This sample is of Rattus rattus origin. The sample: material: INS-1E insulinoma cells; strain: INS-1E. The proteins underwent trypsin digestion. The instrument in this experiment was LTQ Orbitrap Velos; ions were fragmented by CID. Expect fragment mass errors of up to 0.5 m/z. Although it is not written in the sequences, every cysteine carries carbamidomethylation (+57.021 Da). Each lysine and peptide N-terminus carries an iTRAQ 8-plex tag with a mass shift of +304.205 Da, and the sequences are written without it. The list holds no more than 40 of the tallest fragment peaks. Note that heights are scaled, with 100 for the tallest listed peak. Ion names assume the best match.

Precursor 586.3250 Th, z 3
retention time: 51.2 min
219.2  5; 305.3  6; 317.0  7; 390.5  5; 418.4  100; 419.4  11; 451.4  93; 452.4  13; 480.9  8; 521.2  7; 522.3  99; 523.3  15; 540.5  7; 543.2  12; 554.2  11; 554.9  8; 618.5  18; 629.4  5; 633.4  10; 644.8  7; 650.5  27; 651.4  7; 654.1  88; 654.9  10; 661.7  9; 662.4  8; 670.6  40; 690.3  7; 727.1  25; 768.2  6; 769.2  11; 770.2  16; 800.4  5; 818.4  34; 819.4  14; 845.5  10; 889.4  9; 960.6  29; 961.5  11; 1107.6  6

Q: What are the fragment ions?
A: y1 (451.4), y2 (522.3), y3 (650.5), y6++ (521.2), y9++ (670.6), b1 (418.4), b3 (629.4), b5 (845.5), b6 (960.6), b6++ (480.9), b7 (1107.6), b7++ (554.2), b8++ (618.5), b9++ (654.1), y3-NH3 (633.4), b9-H2O++ (644.8), b1 M+1 (419.4), y1 M+1 (452.4), y2 M+1 (523.3), y3 M+1 (651.4), b6 M+1 (961.5)

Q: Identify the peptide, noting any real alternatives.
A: LPNSEDFQAK
Match confidence: very high, 99%

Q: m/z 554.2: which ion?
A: The peak at m/z 554.2 belongs to b7++, i.e. the first 7 residues (LPNSEDF), charge 2+.

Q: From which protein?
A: Similar to UV radiation resistance associated, isoform CRA_d (Uvrag, A6I6F4, Rattus norvegicus), residues 345 to 354.

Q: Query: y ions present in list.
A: y1, y2, y3, y6 and y9.